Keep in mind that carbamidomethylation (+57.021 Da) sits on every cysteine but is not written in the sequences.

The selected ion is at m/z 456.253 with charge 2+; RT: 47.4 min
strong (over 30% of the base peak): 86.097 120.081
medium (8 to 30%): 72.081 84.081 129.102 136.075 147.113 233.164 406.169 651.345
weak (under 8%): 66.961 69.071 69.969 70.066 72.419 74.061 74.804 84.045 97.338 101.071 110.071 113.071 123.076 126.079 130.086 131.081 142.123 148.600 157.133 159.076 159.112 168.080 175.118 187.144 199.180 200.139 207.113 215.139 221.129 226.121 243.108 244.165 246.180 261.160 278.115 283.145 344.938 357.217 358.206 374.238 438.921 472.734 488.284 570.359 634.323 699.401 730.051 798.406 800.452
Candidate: IFYNQVK [high, 99%]
Modifications: none; Formula: C44H66N10O11; Calculated mass: 910.4913 Da; Matched intensity: 75%; Backbone bonds with an ion: 6 of 6; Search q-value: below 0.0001; Protein: Propionyl-CoA carboxylase (BATR1942_07155, A0ABM5LWY5); Observed mass: 910.491 Da; Order taken from the database: none
Assignments: imm L/I at 86.10, imm F at 120.08, a2 at 233.16, y5 at 651.35, y1-H2O at 129.10, imm K-NH3 at 84.08, y1 at 147.11, imm V at 72.08, imm Y at 136.08, internal-YNQ at 406.17, y1-NH3 at 130.09, imm Q at 101.07, y4 at 488.28, y6 at 798.41, b2 at 261.16, y2 at 246.18, internal-NQ at 243.11, y3 at 374.24, imm Q-NH3 at 84.05, internal-YN at 278.12, y5-NH3 at 634.32, y3-NH3 at 357.22

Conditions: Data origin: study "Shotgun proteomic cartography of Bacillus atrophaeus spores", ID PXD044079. The sample analysed here came from Bacillus atrophaeus ATCC 9372. Conditions of this sample: strain: ATCC 9372; material: spores; extract: SDS-PAGE single band, trypsin digest. Digestion was done with trypsin. Spectra were acquired on Q Exactive HF.